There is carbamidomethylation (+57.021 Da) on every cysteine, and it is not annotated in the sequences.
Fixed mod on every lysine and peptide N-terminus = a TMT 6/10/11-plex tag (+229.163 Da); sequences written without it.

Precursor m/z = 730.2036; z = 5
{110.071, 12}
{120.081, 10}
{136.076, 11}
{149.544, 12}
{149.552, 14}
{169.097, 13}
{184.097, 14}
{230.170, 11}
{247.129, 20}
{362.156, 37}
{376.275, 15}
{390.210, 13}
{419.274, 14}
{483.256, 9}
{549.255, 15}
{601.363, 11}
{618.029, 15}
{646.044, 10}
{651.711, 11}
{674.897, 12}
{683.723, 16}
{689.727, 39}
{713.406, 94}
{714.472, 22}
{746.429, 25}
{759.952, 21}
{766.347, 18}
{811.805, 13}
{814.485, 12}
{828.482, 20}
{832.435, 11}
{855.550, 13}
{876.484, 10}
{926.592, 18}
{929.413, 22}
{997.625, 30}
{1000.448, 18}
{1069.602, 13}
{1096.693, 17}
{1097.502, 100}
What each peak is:
y3 390.210
y6 766.347
y7 929.413
y8 1000.448
y9 1097.502
y9^2 549.255
b7^2 601.363
b8^2 674.897
b10^2 759.952
b11^2 828.482
b13^3 618.029
b14^3 651.711
b15^3 689.727
b16^2 1069.602
b16^3 713.406
b17^3 746.429
internal PA 169.097
internal PVTNA 483.256
immonium H 110.071
immonium F 120.081
immonium Y 136.076
whole tag 230.170
What it could be:
1) LKETAEAFLGHPVTNAVITVPAYFNDSQR: 0.90
PTMs: only the fixed ones | Elemental formula: C160[13C]8H262N40[15N]2O48 | Calculated mass: 3645.9561 Da | Error: +7.0 ppm | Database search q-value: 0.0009 | Organism: Homo sapiens | Order not fixed by the main ion series: L1-A7, L9-G10, P12-V13, I18-V20, F24-D26, S27-R29

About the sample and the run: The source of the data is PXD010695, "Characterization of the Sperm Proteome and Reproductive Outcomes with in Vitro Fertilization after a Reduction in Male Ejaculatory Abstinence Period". Organism of origin: Homo sapiens. Sample conditions: material: sperm from semen; clinical group: normal. Digested with trypsin. Mass spectrometer: Orbitrap Fusion. Fragmentation method: HCD.